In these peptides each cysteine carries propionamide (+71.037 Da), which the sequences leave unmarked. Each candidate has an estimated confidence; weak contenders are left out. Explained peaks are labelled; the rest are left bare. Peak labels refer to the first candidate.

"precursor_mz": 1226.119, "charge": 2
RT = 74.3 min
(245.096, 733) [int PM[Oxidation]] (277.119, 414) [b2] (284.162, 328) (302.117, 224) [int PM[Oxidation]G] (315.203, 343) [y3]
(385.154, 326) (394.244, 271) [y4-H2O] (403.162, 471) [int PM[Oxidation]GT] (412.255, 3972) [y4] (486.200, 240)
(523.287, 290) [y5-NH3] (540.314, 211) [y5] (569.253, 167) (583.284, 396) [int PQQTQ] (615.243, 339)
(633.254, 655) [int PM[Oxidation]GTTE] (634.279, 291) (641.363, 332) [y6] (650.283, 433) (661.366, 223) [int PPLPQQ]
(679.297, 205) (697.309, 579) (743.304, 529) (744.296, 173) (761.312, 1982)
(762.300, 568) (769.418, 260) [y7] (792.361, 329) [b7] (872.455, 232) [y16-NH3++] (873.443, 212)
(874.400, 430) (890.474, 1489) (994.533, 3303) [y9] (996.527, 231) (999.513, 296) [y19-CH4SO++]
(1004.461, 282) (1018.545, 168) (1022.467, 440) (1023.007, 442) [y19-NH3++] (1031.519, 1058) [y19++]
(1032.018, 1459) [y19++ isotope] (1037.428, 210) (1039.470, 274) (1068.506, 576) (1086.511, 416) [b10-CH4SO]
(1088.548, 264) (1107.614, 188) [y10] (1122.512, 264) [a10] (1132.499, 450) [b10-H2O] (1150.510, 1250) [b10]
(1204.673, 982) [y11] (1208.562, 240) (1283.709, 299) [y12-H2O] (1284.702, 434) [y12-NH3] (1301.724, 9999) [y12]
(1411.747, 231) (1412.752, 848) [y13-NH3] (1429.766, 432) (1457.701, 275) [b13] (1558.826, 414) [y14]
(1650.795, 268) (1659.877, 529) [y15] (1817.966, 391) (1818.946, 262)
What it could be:
#1 FELPM[Oxidation]GTTEQPPLPQQTQPPAK	confident, 99%
Modifications: oxidation on M5 | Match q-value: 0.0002 | Protein match: Cleavage and polyadenylation specificity factor subunit 4 (CPSF4, O95639) | Order not shown by the fragments: F1-E2, P4-T7, E9-Q10, P14-Q15, P20-K22

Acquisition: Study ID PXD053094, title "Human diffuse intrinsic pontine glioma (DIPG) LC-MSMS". Species of origin: Homo sapiens. Enzymatic digestion was performed using trypsin. MS instrument: Q Exactive HF | fragmentation: HCD.